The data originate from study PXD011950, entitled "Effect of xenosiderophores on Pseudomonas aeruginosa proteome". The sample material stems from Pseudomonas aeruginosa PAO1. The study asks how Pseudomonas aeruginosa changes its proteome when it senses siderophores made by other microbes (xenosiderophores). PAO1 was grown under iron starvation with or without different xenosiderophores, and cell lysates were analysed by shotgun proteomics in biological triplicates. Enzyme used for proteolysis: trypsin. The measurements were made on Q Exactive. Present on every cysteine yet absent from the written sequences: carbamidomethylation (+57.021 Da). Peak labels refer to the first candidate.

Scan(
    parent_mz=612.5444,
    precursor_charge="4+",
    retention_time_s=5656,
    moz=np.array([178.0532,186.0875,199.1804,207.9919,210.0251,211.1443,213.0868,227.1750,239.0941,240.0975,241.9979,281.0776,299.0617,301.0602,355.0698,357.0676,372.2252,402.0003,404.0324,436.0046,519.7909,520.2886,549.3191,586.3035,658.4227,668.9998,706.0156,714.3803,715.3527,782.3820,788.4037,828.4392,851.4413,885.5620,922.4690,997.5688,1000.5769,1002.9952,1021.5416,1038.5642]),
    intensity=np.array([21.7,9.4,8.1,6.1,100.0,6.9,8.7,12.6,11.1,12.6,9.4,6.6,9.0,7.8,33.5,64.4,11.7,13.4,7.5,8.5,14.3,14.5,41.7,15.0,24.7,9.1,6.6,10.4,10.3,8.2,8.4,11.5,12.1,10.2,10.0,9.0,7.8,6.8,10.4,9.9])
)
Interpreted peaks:
  851.44 y7
  372.23 y3
  714.38 y6
  1021.54 y9
  922.47 y8
  186.09 b2
  669.00 y17+++
  1003.00 y17++
Proposed sequence: NAEQPDDKNDWIVAHDLNPQK (0.90)
Mods: none
Elemental formula: C105H159N31O37
Error: -1.2 ppm
Share of listed intensity explained: 13%
Backbone bonds with an ion: 7 of 20
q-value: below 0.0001
From protein: Glutaminase-asparaginase (ansB, Q9I407)
Species: Pseudomonas aeruginosa
Order not fixed by the main ion series: N1-A2, E3-Q4, P5-I12, D16-N18, P19-K21